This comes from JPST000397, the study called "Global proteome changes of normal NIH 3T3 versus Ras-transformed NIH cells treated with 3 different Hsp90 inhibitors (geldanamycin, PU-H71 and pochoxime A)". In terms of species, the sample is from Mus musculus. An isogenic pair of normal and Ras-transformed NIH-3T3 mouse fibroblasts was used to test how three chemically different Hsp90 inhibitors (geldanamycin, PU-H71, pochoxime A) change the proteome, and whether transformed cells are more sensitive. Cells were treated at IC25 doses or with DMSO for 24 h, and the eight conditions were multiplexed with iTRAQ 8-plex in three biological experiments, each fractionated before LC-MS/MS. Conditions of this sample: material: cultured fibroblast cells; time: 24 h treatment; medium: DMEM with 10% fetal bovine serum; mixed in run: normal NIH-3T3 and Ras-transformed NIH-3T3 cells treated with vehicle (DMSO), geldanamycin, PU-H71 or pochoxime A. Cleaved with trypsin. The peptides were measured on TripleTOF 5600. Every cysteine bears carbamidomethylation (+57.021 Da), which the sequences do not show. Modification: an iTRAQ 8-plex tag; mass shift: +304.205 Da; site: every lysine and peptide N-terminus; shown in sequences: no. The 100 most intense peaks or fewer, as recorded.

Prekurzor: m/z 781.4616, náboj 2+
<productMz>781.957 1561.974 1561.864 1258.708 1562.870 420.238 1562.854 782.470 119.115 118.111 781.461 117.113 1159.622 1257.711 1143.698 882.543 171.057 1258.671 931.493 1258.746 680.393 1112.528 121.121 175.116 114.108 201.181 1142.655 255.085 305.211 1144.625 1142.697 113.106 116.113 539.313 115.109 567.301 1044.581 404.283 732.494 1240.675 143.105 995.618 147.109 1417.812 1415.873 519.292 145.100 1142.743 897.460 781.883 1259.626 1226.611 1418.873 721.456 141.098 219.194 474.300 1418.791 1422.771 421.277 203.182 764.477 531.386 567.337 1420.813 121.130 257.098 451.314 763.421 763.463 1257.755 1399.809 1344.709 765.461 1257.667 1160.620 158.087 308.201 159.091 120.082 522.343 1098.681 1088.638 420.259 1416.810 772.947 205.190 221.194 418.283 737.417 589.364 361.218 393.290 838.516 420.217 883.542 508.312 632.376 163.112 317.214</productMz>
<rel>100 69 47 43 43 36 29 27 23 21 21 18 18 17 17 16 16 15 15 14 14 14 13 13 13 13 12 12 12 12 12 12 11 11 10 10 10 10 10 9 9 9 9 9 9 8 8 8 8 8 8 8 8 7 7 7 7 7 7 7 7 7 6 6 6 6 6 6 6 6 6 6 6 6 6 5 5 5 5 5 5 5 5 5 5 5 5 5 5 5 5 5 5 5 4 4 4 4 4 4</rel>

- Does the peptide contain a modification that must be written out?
  No modification to report.

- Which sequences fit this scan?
  DFLTPPLLSVR, probability 99%

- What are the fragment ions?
  113.11 (reporter ion) | 114.11 (reporter ion) | 115.11 (reporter ion) | 116.11 (reporter ion) | 117.11 (reporter ion) | 118.11 (reporter ion) | 119.12 (reporter ion) | 121.12 (reporter ion) | 175.12 (y1+) | 305.21 (whole tag) | 361.22 (y3+) | 420.24 (b1+) | 474.30 (y4+) | 539.31 (a2+) | 567.30 (b2+) | 680.39 (b3+) | 763.42 (b4-H2O+) | 764.48 (y7-NH3+) | 772.95 (prec-NH3++) | 781.46 (prec++) | 882.54 (y8+) | 883.54 (y8+ isotope) | 995.62 (y9+) | 1088.64 (b7+) | 1142.70 (y10+)

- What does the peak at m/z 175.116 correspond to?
  m/z 175.116, ion y1+, the last residue (R), charge 1+.